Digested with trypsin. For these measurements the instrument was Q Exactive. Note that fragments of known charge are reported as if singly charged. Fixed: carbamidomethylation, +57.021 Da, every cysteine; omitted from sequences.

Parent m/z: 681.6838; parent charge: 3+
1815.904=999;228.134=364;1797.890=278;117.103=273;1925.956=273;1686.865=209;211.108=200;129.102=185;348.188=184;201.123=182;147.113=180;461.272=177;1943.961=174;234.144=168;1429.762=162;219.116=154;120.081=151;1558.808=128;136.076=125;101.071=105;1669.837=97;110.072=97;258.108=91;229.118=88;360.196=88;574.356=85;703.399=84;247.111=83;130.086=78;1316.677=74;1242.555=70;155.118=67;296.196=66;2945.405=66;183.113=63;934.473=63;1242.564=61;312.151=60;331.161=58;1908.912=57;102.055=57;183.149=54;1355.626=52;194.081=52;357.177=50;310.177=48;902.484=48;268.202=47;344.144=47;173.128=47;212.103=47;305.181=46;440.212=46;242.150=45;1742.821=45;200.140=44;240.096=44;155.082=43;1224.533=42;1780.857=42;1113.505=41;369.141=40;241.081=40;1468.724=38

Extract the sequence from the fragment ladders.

For the precursor at m/z 681.6838 in charge state 3+, the neutral mass is 2042.030 Da.

y fragments, read from the C-terminus, starting with one water and one proton (19.018):
y1 147.113: +128.095 = K
y2 234.144: +87.031 = S
y3 348.188: +114.044 = N
y4 461.272: +113.084 = L/I
y5 574.356: +113.084 = L/I
y6 703.399: +129.043 = E
y ion 1316.677: +613.278 = an open gap
y ion 1429.762: +113.085 = L/I
y ion 1558.808: +129.046 = E
y ion 1686.865: +128.057 = Q
y ion 1815.904: +129.039 = E
y ion 1943.961: +128.057 = Q
Gap between the last y ion and the whole peptide (MH+): 99.08 = V

From the N-terminus, the b series, with one proton (1.007) as its origin:
b2 228.134: +227.127 = a gap that may be A + R, or L/I + N, or Q + V (this step gives no order)
b3 357.177: +129.043 = E

Sequence with mass gaps: VQEQEL<gap 613.278>ELLNSK. Leu and Ile weigh the same, so both are written L.

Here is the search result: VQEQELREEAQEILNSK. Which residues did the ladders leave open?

Gap 613.278 -> REEAQ (613.282)
Calculated mass 2042.028 Da; observed 2042.030 Da.

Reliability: 0.99
Peak identities: 1815.904 = y15; 228.134 = b2; 1797.890 = y15-H2O; 1925.956 = y16-H2O; 1686.865 = y14; 211.108 = b2-NH3; 129.102 = y1-H2O; 348.188 = y3; 147.113 = y1; 461.272 = y4; 1943.961 = y16; 234.144 = y2; 1429.762 = y12; 1558.808 = y13; 101.071 = immonium Q; 1669.837 = y14-NH3; 258.108 = int. QE; 574.356 = y5; 703.399 = y6; 130.086 = y1-NH3; 1316.677 = y11; 331.161 = y3-NH3; 102.055 = immonium E; 357.177 = b3; 200.140 = a2; 240.096 = int. QE-H2O